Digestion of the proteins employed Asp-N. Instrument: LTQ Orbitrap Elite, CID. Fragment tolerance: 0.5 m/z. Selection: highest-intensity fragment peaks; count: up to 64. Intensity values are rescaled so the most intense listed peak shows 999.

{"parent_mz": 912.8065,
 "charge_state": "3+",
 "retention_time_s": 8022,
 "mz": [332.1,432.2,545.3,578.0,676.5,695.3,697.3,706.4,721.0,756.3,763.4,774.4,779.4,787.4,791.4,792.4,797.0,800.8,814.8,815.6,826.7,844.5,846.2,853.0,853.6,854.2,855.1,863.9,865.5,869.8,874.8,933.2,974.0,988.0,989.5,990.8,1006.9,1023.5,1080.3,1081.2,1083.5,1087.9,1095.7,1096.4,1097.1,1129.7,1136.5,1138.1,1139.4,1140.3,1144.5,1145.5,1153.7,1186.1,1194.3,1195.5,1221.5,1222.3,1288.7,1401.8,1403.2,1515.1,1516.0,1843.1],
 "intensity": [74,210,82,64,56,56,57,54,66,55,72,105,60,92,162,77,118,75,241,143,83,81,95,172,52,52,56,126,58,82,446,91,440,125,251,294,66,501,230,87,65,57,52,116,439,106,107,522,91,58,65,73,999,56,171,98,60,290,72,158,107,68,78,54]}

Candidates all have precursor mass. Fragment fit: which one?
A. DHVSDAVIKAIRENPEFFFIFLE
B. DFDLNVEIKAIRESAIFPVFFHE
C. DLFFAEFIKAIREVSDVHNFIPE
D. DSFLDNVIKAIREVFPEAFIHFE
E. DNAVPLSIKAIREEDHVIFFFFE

DSFLDNVIKAIREVFPEAFIHFE, candidate D. b and y ions matched in the spectrum: 3 for A, 3 for B, 5 for C, 18 for D and 3 for E.

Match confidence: 99%
Interpreted peaks:
1138.1 → y19(2+)
1023.5 → y17(2+) or b18(2+)
874.8 → b15(2+) or y22(3+)
974.0 → y16(2+)
989.5 → y8
814.8 → b21(3+)
1080.3 → y18(2+)
432.2 → y3
853.0 → y14(2+)
1194.3 → y20(2+)
791.4 → b7
863.9 → b22(3+)
988.0 → b17(2+)
1096.4 → b19(2+)
1136.5 → y9
774.4 → b7-17
545.3 → y4
792.4 → b7 13C
800.8 → b14(2+)
332.1 → b3-18
763.4 → y6
1221.5 → b21(2+)
865.5 → b15-18(2+)